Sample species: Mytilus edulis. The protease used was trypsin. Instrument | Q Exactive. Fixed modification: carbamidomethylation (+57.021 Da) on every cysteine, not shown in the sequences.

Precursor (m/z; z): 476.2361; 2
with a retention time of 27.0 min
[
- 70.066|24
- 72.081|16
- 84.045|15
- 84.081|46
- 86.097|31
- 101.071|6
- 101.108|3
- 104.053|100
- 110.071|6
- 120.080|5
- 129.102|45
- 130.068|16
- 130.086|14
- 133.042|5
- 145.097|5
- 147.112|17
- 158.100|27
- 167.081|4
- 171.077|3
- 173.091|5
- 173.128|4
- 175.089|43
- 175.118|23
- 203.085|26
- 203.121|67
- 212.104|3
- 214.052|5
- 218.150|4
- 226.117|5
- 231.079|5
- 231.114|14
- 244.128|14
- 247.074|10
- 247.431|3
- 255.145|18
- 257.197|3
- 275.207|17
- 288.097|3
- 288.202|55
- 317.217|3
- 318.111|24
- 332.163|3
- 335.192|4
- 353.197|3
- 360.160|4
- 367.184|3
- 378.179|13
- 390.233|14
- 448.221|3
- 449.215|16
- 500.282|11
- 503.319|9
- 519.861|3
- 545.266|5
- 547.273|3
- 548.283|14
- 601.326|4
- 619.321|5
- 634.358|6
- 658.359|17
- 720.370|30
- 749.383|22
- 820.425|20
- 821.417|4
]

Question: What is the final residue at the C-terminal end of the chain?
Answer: Lysine (K)

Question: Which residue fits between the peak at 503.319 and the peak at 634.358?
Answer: Gap: 131.039 | Match: methionine (M) | Residue mass: 131.040

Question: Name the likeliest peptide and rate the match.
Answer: MADMIDKK 99%

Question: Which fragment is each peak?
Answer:
| m/z | ion |
|---|---|
| 104.053 | immonium M |
| 84.081 | immonium K-NH3 |
| 129.102 | y1-H2O |
| 175.089 | a2 |
| 86.097 | immonium L/I |
| 203.085 | b2 |
| 318.111 | b3 |
| 749.383 | y6 |
| 820.425 | y7 |
| 147.112 | y1 |
| 275.207 | y2 |
| 130.086 | y1-NH3 |
| 390.233 | y3 |
| 503.319 | y4 |
| 634.358 | y5 |
| 360.160 | internal DMI |
| 257.197 | y2-H2O |
| 101.108 | immonium K |

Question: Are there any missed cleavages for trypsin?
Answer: 1 missed: after K7.

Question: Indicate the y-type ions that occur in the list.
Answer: y1, y2, y3, y4, y5, y6 and y7.

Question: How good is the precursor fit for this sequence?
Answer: Calculated m/z 476.2355 implies an error of +1.2 ppm.

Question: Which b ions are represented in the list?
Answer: b2 and b3.